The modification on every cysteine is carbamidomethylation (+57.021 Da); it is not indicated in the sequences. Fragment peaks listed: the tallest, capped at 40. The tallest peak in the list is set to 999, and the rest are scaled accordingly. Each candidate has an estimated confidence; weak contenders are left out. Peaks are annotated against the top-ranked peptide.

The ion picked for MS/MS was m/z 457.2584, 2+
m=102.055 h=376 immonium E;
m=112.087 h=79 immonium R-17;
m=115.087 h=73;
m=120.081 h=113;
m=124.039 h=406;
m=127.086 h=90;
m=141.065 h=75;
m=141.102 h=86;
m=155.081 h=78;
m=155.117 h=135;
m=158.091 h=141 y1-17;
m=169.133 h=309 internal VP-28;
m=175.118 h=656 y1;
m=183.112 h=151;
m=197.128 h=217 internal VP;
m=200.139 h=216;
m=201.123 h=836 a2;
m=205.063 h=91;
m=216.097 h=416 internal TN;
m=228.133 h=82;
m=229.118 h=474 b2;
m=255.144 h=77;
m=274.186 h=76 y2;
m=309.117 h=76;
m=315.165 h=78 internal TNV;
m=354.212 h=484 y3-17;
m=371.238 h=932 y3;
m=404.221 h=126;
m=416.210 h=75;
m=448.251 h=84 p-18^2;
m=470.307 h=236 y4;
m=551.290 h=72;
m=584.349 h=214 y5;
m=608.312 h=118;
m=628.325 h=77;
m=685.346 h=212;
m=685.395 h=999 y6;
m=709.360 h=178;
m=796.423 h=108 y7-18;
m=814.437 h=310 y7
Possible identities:
1. VETNVPVR [99%]
Modified residues: none | Formula: C39H68N12O13 | Monoisotopic mass: 912.5029 Da | Precursor mass error: -0.7 ppm | Explained intensity: 73% | Bond coverage: 7 of 7 | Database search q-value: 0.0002 | Neutral mass: 912.502 Da | Residues whose order the peaks leave open: none

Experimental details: Sample source (organism): Brugia malayi. Recorded for this sample: material: whole worms; time: adult male; treatment: PNGase F deglycosylation in 18O water; extract: total tryptic peptides (no enrichment). Digested with trypsin. Acquisition instrument: Q Exactive.